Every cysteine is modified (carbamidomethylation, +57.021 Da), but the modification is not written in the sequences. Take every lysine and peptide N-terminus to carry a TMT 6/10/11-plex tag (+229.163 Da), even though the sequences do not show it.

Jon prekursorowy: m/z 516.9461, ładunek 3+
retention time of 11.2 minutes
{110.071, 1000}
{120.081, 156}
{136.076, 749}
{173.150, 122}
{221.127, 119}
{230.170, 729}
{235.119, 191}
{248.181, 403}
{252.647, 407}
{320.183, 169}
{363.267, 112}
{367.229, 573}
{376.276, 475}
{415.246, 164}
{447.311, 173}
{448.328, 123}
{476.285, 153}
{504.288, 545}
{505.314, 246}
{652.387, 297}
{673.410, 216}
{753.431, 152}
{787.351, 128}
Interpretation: HHYETFEK
Confidence: 0.99
Cleavages seen: 6 of 7
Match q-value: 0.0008
Taxon: Homo sapiens
Precursor neutral mass: 1547.816 Da
Identified fragments: 110.071 = immonium H; 120.081 = immonium F; 136.076 = immonium Y; 230.170 = tag ion; 252.647 = b2 2+; 367.229 = b1; 376.276 = y1; 504.288 = b2; 505.314 = y2; 652.387 = y3; 753.431 = y4

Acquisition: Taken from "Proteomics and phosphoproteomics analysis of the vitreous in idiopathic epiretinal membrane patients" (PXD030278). The sample comes from Homo sapiens. Enzyme used for proteolysis: trypsin. Acquisition details: instrument Orbitrap Exploris 480, fragmentation HCD.